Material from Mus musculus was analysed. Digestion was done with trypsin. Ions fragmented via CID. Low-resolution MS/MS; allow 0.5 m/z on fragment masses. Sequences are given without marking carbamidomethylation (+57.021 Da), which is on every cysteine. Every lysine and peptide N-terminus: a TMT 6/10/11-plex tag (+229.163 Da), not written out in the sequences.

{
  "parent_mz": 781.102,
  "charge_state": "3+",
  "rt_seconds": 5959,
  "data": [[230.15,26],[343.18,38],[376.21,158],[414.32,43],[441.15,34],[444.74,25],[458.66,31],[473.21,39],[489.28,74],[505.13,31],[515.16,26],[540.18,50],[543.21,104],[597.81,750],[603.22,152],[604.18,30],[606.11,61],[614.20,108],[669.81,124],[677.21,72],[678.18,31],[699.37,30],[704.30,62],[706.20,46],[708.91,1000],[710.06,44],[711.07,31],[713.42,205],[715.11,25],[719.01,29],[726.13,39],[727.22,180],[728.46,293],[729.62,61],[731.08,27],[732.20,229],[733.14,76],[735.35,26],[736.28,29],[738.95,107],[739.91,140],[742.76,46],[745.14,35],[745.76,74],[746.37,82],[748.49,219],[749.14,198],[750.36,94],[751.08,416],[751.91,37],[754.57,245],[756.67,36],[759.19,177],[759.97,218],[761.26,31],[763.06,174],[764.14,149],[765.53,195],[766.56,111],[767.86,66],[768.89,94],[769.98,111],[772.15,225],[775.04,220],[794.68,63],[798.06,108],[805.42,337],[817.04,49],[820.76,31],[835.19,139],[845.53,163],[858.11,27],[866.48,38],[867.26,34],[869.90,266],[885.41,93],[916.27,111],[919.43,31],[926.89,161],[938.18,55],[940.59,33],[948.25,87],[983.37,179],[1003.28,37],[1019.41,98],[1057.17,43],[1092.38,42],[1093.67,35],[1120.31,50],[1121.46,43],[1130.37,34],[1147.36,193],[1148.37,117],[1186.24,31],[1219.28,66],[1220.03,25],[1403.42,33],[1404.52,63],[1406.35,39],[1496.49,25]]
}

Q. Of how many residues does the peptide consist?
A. 17 residues.

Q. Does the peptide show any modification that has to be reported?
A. No reportable modification.

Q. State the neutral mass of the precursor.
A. In daltons, 2340.284, from (m/z − 1.00728) × 3.

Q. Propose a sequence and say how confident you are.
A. RNFVAVYDGSSAIENLK
Estimated confidence: 0.99

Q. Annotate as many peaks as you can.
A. 376.21 -> y1; 489.28 -> y2; 603.22 -> y3; 732.20 -> y4; 845.53 -> y5; 1147.36 -> y9; 763.06 -> y12++; 746.37 -> b4; 597.81 -> b8++; 669.81 -> b10++; 1496.49 -> b12; 749.14 -> b12++; 805.42 -> b13++; 869.90 -> b14++; 926.89 -> b15++; 983.37 -> b16++; 739.91 -> b12-H2O++; 713.42 -> y11++ or b11++; 916.27 -> y6 or b6; 775.04 -> parent-H2O+++; 604.18 -> y3 13C; 733.14 -> y4 13C; 1148.37 -> y9 13C

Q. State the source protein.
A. Neuropilin and tolloid-like protein 2 (Neto2, Q8BNJ6), residues 236 to 252.